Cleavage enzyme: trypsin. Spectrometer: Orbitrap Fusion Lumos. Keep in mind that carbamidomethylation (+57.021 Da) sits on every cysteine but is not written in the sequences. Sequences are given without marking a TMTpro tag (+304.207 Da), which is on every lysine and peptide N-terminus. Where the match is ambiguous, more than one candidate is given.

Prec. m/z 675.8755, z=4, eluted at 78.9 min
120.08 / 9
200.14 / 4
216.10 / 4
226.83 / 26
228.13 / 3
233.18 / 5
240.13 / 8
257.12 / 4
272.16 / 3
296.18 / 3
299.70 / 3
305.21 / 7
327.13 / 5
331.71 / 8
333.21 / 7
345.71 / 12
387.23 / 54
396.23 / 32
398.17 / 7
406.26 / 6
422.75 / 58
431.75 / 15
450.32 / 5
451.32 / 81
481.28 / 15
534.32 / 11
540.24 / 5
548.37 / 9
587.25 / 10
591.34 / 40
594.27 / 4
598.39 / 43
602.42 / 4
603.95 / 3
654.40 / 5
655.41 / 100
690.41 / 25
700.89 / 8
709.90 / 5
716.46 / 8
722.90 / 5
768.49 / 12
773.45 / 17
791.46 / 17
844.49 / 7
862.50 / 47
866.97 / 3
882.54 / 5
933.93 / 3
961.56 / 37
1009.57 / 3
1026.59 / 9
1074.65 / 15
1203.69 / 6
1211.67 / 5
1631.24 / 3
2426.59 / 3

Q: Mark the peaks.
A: 120.08 [immonium F], 200.14 [internal NL-CO], 216.10 [internal NT], 228.13 [internal NL], 257.12 [internal AGQ], 272.16 [internal VTA], 299.70 [y2++], 305.21 [intact tag], 406.26 [b1], 451.32 [y1], 534.32 [b2], 591.34 [b3], 598.39 [y2], 655.41 [y3], 690.41 [b4], 768.49 [y4], 773.45 [b5-H2O], 791.46 [b5], 844.49 [b6-H2O], 862.50 [b6], 882.54 [y5], 961.56 [b7], 1009.57 [y7-NH3], 1026.59 [y7], 1074.65 [b8], 1203.69 [b9], 1211.67 [y9]

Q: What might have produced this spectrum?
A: TQGVTAVIENTAGQGSNLGFK
Posterior probability: 0.99

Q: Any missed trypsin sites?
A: No, none.

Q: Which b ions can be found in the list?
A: b1, b2, b3, b4, b5, b6, b7, b8 and b9.

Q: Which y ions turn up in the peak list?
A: y1, y2, y3, y4, y5, y7 and y9.

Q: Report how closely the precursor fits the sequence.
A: The error is -0.4 ppm, given a calculated m/z of 675.8758.